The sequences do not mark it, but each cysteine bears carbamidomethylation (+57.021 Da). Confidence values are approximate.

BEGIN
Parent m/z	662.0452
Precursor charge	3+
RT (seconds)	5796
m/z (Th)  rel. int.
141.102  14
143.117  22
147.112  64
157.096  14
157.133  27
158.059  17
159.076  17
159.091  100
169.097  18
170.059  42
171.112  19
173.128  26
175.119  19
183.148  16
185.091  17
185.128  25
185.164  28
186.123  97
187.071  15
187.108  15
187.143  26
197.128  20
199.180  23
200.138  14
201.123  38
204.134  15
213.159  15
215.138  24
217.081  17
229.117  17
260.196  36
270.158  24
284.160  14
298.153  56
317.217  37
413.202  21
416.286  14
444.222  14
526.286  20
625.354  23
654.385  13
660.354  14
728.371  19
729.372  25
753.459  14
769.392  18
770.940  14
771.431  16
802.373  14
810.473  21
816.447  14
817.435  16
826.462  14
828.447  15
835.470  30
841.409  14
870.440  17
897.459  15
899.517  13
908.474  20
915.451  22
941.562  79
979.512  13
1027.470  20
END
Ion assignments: 159.091 [imm. W]; 941.562 [y9]; 298.153 [b2-NH3]; 317.217 [y3]; 260.196 [y2]; 835.470 [y16++]; 625.354 [internal-PSLDLV]; 915.451 [b8]; 413.202 [internal-PSLD]; 526.286 [internal-PSLDL]; 728.371 [b13++]; 826.462 [y16-H2O++]; 802.373 [b7]; 770.940 [y15++]; 444.222 [b3]; 416.286 [y4]; 899.517 [y17++]
Top hit: WKEGAETLKPSLDLVGKI (0.99)
Modified residues: none
Bonds covered: 10 of 17
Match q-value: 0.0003
Observed mass: 1983.114 Da
Order taken from the database: G4-T7, P10-D13, K17-I18

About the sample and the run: The enzyme used for digestion was trypsin. MS/MS on Q Exactive Plus, fragmentation by HCD.